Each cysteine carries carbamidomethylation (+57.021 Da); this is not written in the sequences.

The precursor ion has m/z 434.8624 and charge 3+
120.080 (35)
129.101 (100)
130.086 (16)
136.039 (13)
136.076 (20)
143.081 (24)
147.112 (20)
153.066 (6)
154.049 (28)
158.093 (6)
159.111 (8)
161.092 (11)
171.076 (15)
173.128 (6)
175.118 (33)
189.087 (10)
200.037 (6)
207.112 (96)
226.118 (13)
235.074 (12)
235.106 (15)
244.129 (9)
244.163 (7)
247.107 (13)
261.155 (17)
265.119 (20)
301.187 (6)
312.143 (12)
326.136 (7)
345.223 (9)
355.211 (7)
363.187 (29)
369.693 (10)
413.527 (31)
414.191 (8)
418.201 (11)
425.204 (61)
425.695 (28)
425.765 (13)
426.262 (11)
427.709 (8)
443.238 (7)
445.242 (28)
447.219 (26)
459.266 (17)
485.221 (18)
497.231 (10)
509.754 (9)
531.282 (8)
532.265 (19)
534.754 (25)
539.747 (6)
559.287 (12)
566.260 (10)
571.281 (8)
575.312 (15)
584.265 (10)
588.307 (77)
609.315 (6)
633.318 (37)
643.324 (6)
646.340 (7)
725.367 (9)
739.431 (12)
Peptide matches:
* SM[Oxidation]VDEHGINER - 0.99
Formula: C51H83N17O21S; Mass error: -1.3 ppm; Explained intensity: 24%; Bond coverage: 8 of 10; From protein: Tubulin gamma chain (tbg-1, P34475); Location: 26-36; Observed mass: 1301.565 Da; Order not fixed by the main ion series: S1-M2, N9-E10
Annotation: y1-NH3 158.093, b2-CH4SO 171.076, y1 175.118, b2 235.074, y6²⁺ 363.187, parent-CH4SO³⁺ 413.527, y3 418.201, y7²⁺ 427.709, y8²⁺ 485.221, y4 531.282, y9²⁺ 534.754, y5-NH3 571.281, y5 588.307, y6 725.367

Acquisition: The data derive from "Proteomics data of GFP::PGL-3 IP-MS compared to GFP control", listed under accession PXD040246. This sample is of Caenorhabditis elegans origin. Experimental condition: material: embryos; treatment: heat stress (26 °C); extract: GFP-Trap immunoprecipitation. Proteolytic enzyme: trypsin. Precursors were fragmented using HCD; instrument: Orbitrap Exploris 480.